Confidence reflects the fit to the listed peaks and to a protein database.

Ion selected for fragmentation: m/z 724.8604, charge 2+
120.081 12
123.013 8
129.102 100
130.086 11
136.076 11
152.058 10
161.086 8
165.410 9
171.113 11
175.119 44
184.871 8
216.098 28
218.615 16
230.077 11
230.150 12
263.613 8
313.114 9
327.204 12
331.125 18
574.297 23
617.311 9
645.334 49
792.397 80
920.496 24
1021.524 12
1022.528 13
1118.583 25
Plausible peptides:
1. TNDPTKFAGNVER, probability 99%
Monoisotopic mass: 1447.7056 Da; Matched intensity: 66%; Cleavages seen: 8 of 12; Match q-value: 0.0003; Stretches of unproven order: T1-N2, G9-E12
Peak assignments: 120.08 F immonium, 175.12 y1, 216.10 b2, 230.08 int(ND), 230.15 int(TK), 313.11 b3-18, 327.20 int(PTK), 331.13 b3, 574.30 y5, 617.31 y11^2+, 645.33 y6, 792.40 y7, 920.50 y8, 1021.52 y9, 1022.53 y9 M+1, 1118.58 y10

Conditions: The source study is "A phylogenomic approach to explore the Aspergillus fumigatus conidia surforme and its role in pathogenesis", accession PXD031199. Cleaved with trypsin. The data come from Q Exactive HF.